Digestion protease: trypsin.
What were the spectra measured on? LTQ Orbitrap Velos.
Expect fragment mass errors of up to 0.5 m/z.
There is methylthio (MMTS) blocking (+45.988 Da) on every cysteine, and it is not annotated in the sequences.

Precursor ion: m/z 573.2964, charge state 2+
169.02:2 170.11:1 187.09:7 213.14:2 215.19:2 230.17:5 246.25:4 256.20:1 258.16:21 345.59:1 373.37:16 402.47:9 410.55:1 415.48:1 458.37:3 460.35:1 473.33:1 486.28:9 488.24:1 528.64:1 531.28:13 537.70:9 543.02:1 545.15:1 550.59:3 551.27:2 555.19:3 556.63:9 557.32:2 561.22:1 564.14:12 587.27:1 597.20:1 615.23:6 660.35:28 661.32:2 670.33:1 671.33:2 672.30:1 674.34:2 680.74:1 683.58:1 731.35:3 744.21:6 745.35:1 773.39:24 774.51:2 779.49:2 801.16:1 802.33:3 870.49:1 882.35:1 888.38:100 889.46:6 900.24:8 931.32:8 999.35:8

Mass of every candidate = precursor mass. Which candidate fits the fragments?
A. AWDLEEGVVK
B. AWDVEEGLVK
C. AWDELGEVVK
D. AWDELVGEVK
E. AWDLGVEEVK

A, AWDLEEGVVK.

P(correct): 99%
Identified fragments: {"a2": 230.17, "y2": 246.25, "b2": 258.16, "b3": 373.37, "y4": 402.47, "a4": 458.37, "b4": 486.28, "y5": 531.28, "y9²⁺": 537.70, "precursor-H2O²⁺": 564.14, "b5": 615.23, "y6": 660.35, "y6 13C": 661.32, "b6": 744.21, "b6 13C": 745.35, "y7": 773.39, "y7 13C": 774.51, "y8": 888.38, "y8 13C": 889.46, "b8": 900.24, "b9": 999.35}